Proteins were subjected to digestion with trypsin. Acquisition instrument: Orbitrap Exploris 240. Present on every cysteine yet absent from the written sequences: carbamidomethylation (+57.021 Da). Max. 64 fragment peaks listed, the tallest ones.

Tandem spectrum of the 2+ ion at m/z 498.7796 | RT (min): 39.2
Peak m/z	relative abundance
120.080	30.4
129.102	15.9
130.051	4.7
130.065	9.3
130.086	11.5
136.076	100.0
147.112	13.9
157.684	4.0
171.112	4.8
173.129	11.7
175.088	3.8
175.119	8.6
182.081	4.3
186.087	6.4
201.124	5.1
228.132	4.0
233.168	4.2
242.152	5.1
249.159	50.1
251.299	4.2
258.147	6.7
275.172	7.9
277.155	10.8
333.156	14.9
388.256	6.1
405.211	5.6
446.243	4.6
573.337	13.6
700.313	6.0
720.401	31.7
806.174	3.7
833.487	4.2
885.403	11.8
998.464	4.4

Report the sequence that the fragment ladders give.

Precursor: m/z 498.7796; charge: 2+; neutral mass: 995.545 Da.

y series, reading in from the C-terminus, initial value water plus a proton (19.018):
y1 147.112: +128.094 = K
y2 275.172: +128.060 = Q
y3 388.256: +113.084 = L/I
y5 573.337: +185.081 = a gap that fits A + N, or G + Q (order open)
y6 720.401: +147.064 = F
y7 833.487: +113.086 = L/I
From the last y ion up to MH+: 163.06 = Y

Partial sequence: YLF[185.081]LQK. Mass does not tell L from I, so L stands for either.

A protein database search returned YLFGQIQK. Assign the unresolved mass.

- GQ: calculated 185.080, observed 185.081
Whole peptide: calculated 995.544 Da, measured 995.545.

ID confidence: 0.99
Fragment ions: F immonium at 120.080 | y1-H2O at 129.102 | y1-NH3 at 130.086 | Y immonium at 136.076 | y1 at 147.112 | GQ internal at 186.087 | QI internal at 242.152 | a2 at 249.159 | y2-NH3 at 258.147 | y2 at 275.172 | b2 at 277.155 | FGQ internal at 333.156 | y3 at 388.256 | LFGQ internal at 446.243 | y5 at 573.337 | y6 at 720.401 | y7 at 833.487